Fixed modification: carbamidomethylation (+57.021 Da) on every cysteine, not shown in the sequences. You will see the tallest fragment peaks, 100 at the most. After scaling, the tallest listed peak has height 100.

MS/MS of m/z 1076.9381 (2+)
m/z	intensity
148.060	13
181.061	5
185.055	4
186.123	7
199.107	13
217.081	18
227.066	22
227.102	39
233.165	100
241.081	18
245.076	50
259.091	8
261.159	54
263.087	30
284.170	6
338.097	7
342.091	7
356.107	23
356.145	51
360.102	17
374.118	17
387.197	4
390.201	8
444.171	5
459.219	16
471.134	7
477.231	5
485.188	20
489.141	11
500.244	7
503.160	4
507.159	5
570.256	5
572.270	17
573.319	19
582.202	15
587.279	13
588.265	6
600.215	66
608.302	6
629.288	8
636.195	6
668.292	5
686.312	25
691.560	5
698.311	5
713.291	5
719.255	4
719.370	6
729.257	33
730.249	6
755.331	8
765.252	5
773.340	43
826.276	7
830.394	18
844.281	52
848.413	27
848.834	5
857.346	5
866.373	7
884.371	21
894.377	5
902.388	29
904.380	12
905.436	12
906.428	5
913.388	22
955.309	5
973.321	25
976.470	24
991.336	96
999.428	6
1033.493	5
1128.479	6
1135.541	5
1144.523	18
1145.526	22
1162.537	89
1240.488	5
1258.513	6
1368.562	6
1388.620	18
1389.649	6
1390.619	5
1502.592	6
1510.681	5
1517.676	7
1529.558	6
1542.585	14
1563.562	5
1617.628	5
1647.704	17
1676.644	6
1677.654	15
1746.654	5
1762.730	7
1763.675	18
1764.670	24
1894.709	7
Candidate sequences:
* FLESGGKEGAGEPEEEDEDE	99%
Mods: none | Formula: C88H129N21O42 | Precursor error: +0.6 ppm | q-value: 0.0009 | Protein's organism: Mytilus edulis
Ions assigned:
a2	233.165
y8	991.336
b12	1162.537
internal-PEEED	600.215
b2	261.159
internal-EPE	356.145
y2-H2O	245.076
internal-EP	227.102
internal-PEEEDE	729.257
y2	263.087
b8	848.413
y8-H2O	973.321
b14-NH3 2+	686.312
b10	976.470
y17 13C	1764.670
b12-H2O 13C	1145.526
internal-EPEE	485.188
y17	1763.675
internal-ES	217.081
b8-H2O	830.394
internal-EE-H2O	241.081
b14	1388.620
b12-H2O	1144.523
y3-H2O	374.118
internal-DED	360.102
b4-H2O	459.219
internal-EP-CO	199.107
y1	148.060
b9	905.436
y4-H2O	489.141
b3	390.201
internal-EE	259.091
b15	1517.676
internal-GK	186.123
internal-DED-H2O	342.091
y5	636.195
b7	719.370
y16	1676.644
y17-NH3	1746.654
b4	477.231
b11	1033.493
y4	507.159
internal-EEED	503.160

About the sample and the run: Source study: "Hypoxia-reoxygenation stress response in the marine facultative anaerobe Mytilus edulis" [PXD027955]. The sample comes from Mytilus edulis. The enzyme used for digestion was trypsin. The data come from Q Exactive.